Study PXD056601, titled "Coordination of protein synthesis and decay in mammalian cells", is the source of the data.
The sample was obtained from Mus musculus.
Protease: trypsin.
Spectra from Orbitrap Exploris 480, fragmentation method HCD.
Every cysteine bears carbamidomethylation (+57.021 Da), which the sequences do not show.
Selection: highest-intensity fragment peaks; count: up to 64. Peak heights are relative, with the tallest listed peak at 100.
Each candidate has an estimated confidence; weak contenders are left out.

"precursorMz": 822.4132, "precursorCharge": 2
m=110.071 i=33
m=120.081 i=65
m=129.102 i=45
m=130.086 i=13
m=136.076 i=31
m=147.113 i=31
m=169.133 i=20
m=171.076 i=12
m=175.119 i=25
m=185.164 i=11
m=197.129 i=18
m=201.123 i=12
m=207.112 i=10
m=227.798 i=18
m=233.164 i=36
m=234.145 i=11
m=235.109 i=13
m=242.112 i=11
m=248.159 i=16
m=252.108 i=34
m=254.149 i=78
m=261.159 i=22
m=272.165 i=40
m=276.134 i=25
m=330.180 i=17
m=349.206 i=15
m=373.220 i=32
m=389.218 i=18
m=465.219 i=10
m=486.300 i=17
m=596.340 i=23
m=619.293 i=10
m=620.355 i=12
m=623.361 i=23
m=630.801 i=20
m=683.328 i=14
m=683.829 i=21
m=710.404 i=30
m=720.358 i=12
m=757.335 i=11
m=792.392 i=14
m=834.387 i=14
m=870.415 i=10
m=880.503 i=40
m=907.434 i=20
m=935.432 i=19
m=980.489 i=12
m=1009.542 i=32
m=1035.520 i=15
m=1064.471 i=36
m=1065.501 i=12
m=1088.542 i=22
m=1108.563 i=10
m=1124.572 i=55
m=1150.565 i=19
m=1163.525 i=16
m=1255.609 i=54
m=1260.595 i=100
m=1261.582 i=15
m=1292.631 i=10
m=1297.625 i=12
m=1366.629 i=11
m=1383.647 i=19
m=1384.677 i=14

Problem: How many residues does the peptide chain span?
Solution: 14 residues in total.

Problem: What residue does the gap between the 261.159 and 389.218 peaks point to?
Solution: Taking the difference yields 128.059, in agreement with glutamine (Q), residue mass 128.059.

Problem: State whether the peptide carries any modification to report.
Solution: No, none.

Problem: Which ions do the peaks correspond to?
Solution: 175.119 (y_1 +R) | 373.220 (y_3 +TP) | 486.300 (y_4 +I) | 623.361 (y_5 +H) | 710.404 (y_6 +S) | 880.503 (y_8 +GL) | 1009.542 (y_9 +E) | 1124.572 (y_10 +D) | 1255.609 (y_11 +M) | 1383.647 (y_12 +Q) | 261.159 (b_2 +IF) | 389.218 (b_3 +Q) | 619.293 (y_11-H2O^2+) | 1366.629 (y_12-NH3) | 683.328 (y_12-H2O^2+) | 683.829 (y_12-NH3^2+) | 233.164 (a_2) | 110.071 (H immonium) | 120.081 (F immonium)

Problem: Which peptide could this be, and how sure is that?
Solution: IFQMDEGLSHITPR (near certain)